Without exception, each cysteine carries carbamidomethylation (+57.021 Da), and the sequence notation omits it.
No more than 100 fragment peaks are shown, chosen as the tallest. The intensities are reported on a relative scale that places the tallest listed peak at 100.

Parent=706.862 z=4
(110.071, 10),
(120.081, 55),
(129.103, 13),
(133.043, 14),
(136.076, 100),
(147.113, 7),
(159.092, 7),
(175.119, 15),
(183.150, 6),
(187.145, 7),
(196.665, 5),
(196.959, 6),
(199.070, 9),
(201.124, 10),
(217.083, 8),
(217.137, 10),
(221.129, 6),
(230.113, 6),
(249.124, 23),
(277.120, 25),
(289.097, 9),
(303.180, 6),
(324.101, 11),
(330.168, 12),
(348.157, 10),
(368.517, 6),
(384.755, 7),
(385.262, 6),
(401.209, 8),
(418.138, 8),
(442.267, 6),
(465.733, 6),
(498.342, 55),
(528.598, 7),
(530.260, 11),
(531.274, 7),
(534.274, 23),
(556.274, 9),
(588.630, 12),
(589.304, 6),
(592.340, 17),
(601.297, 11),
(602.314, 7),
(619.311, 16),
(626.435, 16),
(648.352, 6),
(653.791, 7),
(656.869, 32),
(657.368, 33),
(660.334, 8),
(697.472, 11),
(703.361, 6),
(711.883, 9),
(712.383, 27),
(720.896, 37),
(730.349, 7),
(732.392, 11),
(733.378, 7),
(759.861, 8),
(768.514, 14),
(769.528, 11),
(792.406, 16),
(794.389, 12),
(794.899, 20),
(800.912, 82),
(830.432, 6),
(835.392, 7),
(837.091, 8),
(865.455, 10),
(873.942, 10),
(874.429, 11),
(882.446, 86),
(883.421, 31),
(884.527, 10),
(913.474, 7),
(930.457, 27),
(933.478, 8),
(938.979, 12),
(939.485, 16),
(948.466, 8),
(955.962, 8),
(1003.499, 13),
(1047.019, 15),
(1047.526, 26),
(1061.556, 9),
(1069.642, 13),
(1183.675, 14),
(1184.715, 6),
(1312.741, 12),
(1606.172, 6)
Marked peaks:
175.12	y1 +R
498.34	y4 +PLL
626.44	y5 +K
697.47	y6 +A
768.51	y7 +A
384.76	y7^2
442.27	y8^2 +D
1069.64	y10 +SV
1183.68	y11 +N
592.34	y11^2
1312.74	y12 +E
656.87	y12^2
720.90	y13^2 +Q
800.91	y14^2 +C
534.27	y14^3
882.45	y15^2 +Y
588.63	y15^3
938.98	y16^2 +L
1003.50	y17^2 +E
1047.02	y18^2 +S
277.12	b2 +FE
348.16	b3 +A
619.31	b6 +ASL
732.39	b7 +L
948.47	b9 +SE
1061.56	b10 +L
648.35	y12-NH3^2
711.88	y13-H2O^2
712.38	y13-NH3^2
792.41	y14-NH3^2
873.94	y15-NH3^2
601.30	b6-H2O
930.46	b9-H2O
249.12	a2
199.07	int. SE-H2O
201.12	int. SL
217.08	int. SE
230.11	int. AAS
289.10	int. CQ
324.10	int. YC
330.17	int. LSE
418.14	int. CQE
120.08	Imm-F
133.04	Imm-C(cam)
136.08	Imm-Y
657.37	y12^2+i
939.49	y16^2+i
1047.53	y18^2+i
Shortlist:
1. FEAASLLSELYCQENSVDAAKPLLR: near certain
Mods: only the fixed ones
Elemental formula: C124H198N32O41S
Intensity explained: 74%
Bonds covered: 18 of 24
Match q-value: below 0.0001
Protein match: MAU2 chromatid cohesion factor homolog (Mau2, Q9D2X5)
Measured neutral mass: 2823.419 Da
Residues the ladder does not order: F1-E2, A4-L6, S16-V17, P22-L24

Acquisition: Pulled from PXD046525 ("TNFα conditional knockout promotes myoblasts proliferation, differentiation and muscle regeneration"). Sample source (organism): Mus musculus. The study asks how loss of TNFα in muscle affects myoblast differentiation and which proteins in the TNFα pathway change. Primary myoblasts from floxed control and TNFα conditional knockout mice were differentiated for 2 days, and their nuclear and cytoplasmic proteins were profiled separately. Sample conditions: material: primary myoblasts; genotype: floxed control (Tnf flox); time: 2 days differentiation; extract: nuclear protein fraction. Protein digestion was performed with trypsin. Mass spectrometer Orbitrap Exploris 480, fragmentation HCD.